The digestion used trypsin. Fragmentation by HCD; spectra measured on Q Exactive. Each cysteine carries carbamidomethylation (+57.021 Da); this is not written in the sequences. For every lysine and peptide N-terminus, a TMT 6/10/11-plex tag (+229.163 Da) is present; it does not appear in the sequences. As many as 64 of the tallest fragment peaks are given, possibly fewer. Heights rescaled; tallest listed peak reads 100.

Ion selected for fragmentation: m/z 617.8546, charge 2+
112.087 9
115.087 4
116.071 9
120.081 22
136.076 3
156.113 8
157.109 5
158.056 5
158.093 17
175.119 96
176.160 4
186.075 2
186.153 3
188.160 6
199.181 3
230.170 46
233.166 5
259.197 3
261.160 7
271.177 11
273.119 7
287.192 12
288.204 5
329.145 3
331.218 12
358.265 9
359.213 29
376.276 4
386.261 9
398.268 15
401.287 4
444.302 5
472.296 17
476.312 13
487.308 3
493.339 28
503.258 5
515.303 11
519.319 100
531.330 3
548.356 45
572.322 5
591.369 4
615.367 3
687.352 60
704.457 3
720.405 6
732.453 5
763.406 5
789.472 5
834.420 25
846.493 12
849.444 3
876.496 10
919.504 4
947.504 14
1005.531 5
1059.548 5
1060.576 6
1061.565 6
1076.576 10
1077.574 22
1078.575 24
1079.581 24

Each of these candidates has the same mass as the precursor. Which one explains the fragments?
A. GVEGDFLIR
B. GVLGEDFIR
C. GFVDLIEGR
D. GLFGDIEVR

Candidate A. The b and y ion matches total 13 for A, 7 for B, 3 for C and 3 for D.

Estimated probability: 99%
Ions assigned: {"112.087": "immonium R-NH3", "120.081": "immonium F", "157.109": "y1-H2O", "158.093": "y1-NH3", "175.119": "y1", "230.170": "tag ion", "233.166": "internal FL-CO", "259.197": "a1", "261.160": "internal FL", "271.177": "y2-NH3", "287.192": "b1", "288.204": "y2", "358.265": "a2", "386.261": "b2", "401.287": "y3", "487.308": "a3", "515.303": "b3", "531.330": "y4-NH3", "548.356": "y4", "572.322": "b4", "687.352": "b5", "720.405": "y6", "834.420": "b6", "849.444": "y7", "919.504": "a7", "947.504": "b7"}